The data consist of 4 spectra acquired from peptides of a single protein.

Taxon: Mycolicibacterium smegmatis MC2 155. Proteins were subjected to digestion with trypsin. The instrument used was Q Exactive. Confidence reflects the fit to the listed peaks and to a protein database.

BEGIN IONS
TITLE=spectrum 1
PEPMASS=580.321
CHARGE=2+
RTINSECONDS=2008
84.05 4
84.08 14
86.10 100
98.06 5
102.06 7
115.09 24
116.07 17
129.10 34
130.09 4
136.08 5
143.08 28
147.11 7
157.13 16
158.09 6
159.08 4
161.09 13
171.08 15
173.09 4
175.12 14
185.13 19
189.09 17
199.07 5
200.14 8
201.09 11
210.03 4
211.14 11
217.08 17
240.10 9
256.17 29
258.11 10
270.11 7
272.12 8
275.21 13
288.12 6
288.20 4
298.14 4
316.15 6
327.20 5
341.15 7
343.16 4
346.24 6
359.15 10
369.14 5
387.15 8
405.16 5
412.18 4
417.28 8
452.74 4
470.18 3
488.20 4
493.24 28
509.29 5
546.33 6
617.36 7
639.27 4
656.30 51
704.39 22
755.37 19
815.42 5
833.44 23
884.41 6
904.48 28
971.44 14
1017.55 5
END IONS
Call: AALAESAEAAKK
Confidence: 99%
Next best: none
Peak assignments:
* 147.11 = y1
* 275.21 = y2
* 346.24 = y3
* 417.28 = y4
* 546.33 = y5
* 617.36 = y6
* 704.39 = y7
* 833.44 = y8
* 904.48 = y9
* 452.74 = y9++
* 1017.55 = y10
* 509.29 = y10++
* 143.08 = b2
* 256.17 = b3
* 327.20 = b4
* 129.10 = y1-H2O
* 130.09 = y1-NH3
* 115.09 = a2
* 157.13 = internal AL-CO
* 159.08 = internal SA
* 173.09 = internal AE-CO
* 185.13 = internal AL
* 199.07 = internal ES-H2O
* 200.14 = internal AK
* 201.09 = internal AE
* 217.08 = internal ES
* 270.11 = internal AES-H2O
* 272.12 = internal AEA
* 288.12 = internal AES
* 343.16 = internal AEAA
* 359.15 = internal AESA
* 84.05 = E-H2O immonium
* 84.08 = K-NH3 immonium
* 86.10 = L/I immonium
* 102.06 = E immonium
Probable second peptide in the scan: STSEVYGSSSR, charge 2, m/z 580.27; its peaks: y1 175.12, b2 189.09, b4 405.16, y5 493.24, y6 656.30, y7 755.37, y8 884.41, y9 971.44

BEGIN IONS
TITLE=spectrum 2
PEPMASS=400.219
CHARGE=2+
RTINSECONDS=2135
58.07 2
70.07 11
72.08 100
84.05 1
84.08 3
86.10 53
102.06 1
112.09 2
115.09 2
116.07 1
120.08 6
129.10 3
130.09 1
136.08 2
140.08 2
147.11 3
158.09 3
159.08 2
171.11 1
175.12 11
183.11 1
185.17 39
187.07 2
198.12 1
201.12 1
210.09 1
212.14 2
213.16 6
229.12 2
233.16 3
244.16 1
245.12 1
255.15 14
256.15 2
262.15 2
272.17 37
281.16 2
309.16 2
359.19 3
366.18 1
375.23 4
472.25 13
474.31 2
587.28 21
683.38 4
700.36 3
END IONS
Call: VLDAEPR
Confidence: 98%
Next best: none
Peak assignments:
* 175.12 = y1
* 272.17 = y2
* 472.25 = y4
* 587.28 = y5
* 700.36 = y6
* 213.16 = b2
* 158.09 = y1-NH3
* 255.15 = y2-NH3
* 185.17 = a2
* 159.08 = internal DA-CO
* 187.07 = internal DA
* 201.12 = internal LD-CO
* 229.12 = internal LD
* 70.07 = P immonium
* 72.08 = V immonium
* 84.05 = E-H2O immonium
* 86.10 = L/I immonium
* 102.06 = E immonium
* 112.09 = R-NH3 immonium

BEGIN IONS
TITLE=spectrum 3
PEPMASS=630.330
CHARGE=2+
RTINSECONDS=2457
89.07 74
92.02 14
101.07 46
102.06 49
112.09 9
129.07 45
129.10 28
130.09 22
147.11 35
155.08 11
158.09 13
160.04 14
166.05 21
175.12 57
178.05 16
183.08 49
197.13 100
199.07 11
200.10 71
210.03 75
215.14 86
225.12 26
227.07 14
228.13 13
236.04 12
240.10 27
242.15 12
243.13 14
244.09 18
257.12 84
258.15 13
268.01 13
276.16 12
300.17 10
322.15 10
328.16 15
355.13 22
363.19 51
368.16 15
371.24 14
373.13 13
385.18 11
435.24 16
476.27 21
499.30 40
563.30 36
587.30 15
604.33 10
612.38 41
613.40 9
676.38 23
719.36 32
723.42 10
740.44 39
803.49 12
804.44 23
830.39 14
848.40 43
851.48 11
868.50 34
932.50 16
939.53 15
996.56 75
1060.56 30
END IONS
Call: AQGAQQIQLM(ox)R
Confidence: 99%
Next best: none
Peak assignments:
* 175.12 = y1
* 322.15 = y2
* 435.24 = y3
* 563.30 = y4
* 676.38 = y5
* 804.44 = y6
* 932.50 = y7
* 1060.56 = y9
* 200.10 = b2
* 257.12 = b3
* 328.16 = b4
* 158.09 = y1-NH3
* 371.24 = y3-CH4SO
* 499.30 = y4-CH4SO
* 612.38 = y5-CH4SO
* 740.44 = y6-CH4SO
* 868.50 = y7-CH4SO
* 939.53 = y8-CH4SO
* 996.56 = y9-CH4SO
* 183.08 = b2-NH3
* 240.10 = b3-NH3
* 300.17 = a4
* 101.07 = Q immonium
* 112.09 = R-NH3 immonium

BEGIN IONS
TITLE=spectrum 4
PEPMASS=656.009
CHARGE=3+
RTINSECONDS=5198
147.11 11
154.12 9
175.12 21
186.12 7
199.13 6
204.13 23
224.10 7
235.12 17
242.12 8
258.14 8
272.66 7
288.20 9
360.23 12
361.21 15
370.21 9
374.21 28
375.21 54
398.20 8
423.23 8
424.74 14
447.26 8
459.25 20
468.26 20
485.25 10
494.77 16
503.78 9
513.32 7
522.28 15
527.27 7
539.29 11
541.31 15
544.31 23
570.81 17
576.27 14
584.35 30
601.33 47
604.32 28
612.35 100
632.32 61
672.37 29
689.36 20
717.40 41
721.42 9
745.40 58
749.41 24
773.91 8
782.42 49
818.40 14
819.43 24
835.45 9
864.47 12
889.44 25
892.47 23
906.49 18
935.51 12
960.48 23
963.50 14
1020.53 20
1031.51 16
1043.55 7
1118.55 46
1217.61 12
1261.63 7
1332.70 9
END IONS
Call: RGEVVAHVSAAAELSDAQR
Confidence: 99%
Next best: none
Peak assignments:
* 175.12 = y1
* 374.21 = y3
* 576.27 = y5
* 689.36 = y6
* 818.40 = y7
* 889.44 = y8
* 960.48 = y9
* 1031.51 = y10
* 1118.55 = y11
* 1217.61 = y12
* 541.31 = b5
* 612.35 = b6
* 749.41 = b7
* 375.21 = b7++
* 424.74 = b8++
* 935.51 = b9
* 468.26 = b9++
* 503.78 = b10++
* 539.29 = b11++
* 459.25 = b9-H2O++
* 494.77 = b10-H2O++
* 513.32 = a5
* 584.35 = a6
* 721.42 = a7
* 258.14 = internal VSA

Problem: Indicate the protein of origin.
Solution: ATP synthase subunit b-delta (atpFH, A0R203).

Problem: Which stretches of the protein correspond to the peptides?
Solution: AALAESAEAAKK (39-50), AQGAQQIQLMR (100-110), VLDAEPR (302-308), RGEVVAHVSAAAELSDAQR (372-390).

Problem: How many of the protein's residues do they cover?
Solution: 49 of 445 residues covered (11%).